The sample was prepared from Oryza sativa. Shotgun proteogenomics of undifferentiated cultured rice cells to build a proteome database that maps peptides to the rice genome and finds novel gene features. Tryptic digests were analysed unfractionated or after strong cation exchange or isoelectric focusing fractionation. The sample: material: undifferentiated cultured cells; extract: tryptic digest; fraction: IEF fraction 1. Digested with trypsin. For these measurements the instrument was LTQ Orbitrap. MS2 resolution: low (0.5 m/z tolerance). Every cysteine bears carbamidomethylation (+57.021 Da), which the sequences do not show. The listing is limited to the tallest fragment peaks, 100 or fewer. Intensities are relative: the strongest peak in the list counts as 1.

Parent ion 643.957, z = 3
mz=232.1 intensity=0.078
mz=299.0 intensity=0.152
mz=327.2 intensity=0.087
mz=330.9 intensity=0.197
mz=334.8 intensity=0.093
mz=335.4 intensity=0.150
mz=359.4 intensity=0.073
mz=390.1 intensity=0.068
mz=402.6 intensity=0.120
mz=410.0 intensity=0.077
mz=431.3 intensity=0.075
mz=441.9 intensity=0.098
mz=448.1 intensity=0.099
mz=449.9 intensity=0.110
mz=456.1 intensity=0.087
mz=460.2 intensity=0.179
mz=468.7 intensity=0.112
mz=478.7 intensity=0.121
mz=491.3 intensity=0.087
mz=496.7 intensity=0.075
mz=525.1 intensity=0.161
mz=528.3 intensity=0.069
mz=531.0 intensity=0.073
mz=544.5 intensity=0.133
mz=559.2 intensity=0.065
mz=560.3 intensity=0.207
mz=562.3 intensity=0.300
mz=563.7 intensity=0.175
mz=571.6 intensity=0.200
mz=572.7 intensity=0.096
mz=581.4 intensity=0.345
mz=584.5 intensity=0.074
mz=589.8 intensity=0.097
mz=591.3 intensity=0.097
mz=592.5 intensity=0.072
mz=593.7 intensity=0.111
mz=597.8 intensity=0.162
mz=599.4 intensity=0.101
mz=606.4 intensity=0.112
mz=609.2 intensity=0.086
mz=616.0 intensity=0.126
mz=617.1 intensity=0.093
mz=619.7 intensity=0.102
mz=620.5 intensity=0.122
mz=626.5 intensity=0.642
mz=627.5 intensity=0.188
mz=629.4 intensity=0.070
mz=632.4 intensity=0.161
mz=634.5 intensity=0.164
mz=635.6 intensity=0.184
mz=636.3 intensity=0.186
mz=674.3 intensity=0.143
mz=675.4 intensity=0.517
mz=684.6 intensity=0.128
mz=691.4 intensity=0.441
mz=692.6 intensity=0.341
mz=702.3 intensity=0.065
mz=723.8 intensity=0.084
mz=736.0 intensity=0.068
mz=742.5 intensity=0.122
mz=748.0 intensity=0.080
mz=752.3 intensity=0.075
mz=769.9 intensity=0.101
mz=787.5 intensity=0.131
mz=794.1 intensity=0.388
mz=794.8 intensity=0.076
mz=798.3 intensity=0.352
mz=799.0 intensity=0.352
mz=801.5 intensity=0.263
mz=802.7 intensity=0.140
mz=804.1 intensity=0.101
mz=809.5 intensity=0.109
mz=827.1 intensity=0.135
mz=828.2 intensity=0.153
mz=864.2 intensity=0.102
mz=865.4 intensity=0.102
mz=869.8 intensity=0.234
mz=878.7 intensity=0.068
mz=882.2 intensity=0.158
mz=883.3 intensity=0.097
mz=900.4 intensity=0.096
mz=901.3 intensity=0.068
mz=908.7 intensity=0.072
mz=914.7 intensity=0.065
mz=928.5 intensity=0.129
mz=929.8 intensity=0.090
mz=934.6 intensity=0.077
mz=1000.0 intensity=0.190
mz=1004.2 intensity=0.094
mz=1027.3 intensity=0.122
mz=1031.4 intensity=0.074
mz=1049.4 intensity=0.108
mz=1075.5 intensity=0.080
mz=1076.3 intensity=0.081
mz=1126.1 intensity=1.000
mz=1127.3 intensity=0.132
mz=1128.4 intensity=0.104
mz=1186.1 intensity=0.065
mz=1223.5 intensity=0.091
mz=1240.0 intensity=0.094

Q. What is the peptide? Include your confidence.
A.
* YYGGNDVIDEIENLCR (very high, 99%)

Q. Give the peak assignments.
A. 327.2 = b2, 335.4 = y2, 431.3 = y3-NH3, 441.9 = b8 2+, 525.1 = y8 2+, 562.3 = y4, 563.7 = b10 2+, 581.4 = y9 2+, 620.5 = b11 2+, 674.3 = y5-NH3, 691.4 = y5, 752.3 = b7-NH3, 798.3 = b14 2+, 878.7 = b15 2+

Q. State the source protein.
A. Serine hydroxymethyltransferase (OsJ_33805, A3CB05), residues 68 to 83.

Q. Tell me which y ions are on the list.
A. y2, y4, y5, y8 and y9.